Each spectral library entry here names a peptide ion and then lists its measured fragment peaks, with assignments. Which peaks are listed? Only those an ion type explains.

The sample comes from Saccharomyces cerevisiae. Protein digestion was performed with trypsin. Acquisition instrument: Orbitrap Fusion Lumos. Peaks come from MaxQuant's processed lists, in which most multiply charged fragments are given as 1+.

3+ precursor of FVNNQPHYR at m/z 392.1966
* 186.124;13 internal VN-CO
* 207.124;12 internal PH-CO
* 214.119;39 internal VN
* 219.150;297 a2
* 229.093;87 internal NN
* 235.119;58 internal PH
* 238.125;19 y3++
* 243.109;35 internal NQ
* 247.145;30 b2
* 321.156;15 y2-NH3
* 328.162;28 internal VNN
* 338.183;141 y2
* 357.152;49 internal NNQ
* 399.188;13 y6-NH3++
* 407.705;10 y6++
* 458.216;16 y3-NH3
* 464.723;26 y7++
* 475.242;102 y3
* 554.282;16 y4-H2O
* 555.268;57 y4-NH3
* 572.295;1000 y4
* 683.329;139 y5-NH3
* 797.369;20 y6-NH3
* 814.395;94 y6
* 911.416;65 y7-NH3
* 928.435;65 y7
Probability correct: 0.99